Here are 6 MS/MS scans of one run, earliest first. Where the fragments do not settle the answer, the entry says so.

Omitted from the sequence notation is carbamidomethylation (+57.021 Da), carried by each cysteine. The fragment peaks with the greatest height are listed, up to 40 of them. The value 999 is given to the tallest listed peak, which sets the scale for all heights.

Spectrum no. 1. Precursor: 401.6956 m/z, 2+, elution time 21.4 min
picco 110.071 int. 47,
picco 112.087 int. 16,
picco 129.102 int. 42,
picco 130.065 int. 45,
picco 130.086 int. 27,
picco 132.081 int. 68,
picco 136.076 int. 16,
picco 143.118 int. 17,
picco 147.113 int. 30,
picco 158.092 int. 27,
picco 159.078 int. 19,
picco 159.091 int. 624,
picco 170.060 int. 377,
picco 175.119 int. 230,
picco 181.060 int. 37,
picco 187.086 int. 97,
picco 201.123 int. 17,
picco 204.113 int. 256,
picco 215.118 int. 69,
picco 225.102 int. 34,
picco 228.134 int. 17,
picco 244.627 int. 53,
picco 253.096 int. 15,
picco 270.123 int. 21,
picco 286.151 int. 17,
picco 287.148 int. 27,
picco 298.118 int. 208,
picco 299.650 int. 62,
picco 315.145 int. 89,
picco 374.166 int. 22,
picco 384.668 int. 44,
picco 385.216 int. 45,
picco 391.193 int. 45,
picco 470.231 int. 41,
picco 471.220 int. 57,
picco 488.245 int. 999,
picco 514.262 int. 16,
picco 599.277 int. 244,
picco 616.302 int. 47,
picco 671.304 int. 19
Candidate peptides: no confident match

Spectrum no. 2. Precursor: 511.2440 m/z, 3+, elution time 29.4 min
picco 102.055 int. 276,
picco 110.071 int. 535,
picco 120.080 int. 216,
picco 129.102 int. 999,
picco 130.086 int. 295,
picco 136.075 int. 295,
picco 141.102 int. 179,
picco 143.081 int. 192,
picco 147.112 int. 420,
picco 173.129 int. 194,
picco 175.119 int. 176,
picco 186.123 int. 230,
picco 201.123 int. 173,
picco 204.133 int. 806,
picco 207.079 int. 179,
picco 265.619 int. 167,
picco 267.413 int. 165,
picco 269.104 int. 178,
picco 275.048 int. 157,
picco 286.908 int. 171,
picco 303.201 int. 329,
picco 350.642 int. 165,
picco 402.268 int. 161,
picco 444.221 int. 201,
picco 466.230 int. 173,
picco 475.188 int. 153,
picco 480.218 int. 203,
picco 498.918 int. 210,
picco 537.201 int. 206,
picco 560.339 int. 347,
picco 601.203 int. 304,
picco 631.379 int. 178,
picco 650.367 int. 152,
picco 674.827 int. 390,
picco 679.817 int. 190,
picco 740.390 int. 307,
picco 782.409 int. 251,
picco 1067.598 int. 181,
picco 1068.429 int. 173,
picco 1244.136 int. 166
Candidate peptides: no peptide assigned

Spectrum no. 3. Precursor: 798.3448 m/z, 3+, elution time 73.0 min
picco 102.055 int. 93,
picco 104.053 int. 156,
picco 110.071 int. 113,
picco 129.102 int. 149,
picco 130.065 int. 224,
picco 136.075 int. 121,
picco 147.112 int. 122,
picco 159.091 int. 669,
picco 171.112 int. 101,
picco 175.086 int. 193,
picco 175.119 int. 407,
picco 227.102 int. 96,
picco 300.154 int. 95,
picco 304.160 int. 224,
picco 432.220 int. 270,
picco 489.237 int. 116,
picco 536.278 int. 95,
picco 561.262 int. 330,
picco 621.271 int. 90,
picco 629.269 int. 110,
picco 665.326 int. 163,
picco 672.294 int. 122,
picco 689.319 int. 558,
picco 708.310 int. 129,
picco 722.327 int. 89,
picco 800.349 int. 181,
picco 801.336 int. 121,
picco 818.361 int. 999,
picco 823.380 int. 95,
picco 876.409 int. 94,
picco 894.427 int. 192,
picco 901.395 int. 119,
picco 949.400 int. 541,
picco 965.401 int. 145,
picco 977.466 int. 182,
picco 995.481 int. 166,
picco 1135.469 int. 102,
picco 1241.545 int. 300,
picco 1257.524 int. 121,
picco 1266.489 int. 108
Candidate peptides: none found

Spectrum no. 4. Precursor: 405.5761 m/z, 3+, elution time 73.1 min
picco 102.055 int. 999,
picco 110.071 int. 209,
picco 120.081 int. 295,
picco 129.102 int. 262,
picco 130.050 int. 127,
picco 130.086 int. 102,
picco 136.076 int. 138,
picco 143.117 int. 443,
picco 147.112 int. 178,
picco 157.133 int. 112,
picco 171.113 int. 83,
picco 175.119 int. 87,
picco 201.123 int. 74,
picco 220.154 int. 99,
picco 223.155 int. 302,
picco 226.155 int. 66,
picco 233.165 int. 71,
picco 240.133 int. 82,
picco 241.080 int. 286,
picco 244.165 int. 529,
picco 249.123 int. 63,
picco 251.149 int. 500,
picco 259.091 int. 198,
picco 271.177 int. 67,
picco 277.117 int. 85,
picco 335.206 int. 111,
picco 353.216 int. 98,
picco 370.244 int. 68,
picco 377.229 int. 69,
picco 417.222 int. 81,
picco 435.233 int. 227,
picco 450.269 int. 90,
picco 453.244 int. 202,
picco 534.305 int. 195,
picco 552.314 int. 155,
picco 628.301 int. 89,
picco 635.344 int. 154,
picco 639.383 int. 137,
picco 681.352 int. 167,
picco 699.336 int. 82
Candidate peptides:
- QKLPLDYLPK (90%)
Backbone bonds with an ion: 4 of 9 | Order not shown by the fragments: Q1-L3, P4-L5, D6-L8
Assignments: y1 at 147.11 | y2 at 244.17 | y5 at 635.34 | b3 at 370.24 | y1-H2O at 129.10 | y1-NH3 at 130.09 | y2-H2O at 226.16 | b2-NH3 at 240.13 | b2-H2O++ at 120.08 | b3-NH3 at 353.22 | b4-NH3 at 450.27 | imm(Y) at 136.08

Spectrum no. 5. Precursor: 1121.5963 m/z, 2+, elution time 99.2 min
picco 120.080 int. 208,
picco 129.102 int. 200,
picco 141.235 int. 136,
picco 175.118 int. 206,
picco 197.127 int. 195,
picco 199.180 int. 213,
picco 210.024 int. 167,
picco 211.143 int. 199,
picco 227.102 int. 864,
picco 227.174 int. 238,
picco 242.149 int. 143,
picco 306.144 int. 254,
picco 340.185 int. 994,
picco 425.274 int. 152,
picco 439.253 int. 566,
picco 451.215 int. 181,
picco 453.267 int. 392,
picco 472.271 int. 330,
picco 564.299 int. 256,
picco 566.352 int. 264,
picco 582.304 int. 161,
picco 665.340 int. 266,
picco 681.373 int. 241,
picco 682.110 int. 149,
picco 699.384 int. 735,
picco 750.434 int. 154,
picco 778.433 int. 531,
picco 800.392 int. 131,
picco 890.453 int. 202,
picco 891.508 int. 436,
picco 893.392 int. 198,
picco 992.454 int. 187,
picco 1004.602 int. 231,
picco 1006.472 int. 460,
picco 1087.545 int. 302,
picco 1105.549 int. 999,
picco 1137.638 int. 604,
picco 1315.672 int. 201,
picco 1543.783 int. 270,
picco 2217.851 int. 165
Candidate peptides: unidentified

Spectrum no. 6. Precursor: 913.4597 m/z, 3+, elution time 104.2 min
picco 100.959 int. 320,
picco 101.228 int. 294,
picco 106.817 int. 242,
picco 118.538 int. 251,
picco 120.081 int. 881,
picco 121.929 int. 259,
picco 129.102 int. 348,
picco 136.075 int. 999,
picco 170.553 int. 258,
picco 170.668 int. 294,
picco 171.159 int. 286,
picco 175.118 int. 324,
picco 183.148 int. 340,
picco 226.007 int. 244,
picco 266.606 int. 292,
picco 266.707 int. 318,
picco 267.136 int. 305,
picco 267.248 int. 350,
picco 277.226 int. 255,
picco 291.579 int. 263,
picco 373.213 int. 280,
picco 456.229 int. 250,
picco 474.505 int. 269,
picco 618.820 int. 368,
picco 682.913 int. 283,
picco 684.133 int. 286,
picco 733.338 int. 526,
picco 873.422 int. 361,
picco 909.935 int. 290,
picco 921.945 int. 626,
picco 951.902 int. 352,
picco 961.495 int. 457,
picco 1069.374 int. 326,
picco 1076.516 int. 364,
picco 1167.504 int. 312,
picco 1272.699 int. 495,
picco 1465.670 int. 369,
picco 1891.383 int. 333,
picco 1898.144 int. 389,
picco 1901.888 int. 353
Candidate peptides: none found

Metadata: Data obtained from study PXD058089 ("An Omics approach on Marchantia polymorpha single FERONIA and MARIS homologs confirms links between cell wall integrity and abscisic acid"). Species sampled: Marchantia polymorpha. Sample details: run type: fraction series; material: thallus with rhizoids; pooled conditions: Tak-1, Tak-2, Mpfer-1, Mpmri-1; extract: strong cation exchange fractionation; fraction: SCX fraction 8. Digest: trypsin. Acquired on Q Exactive Plus with HCD.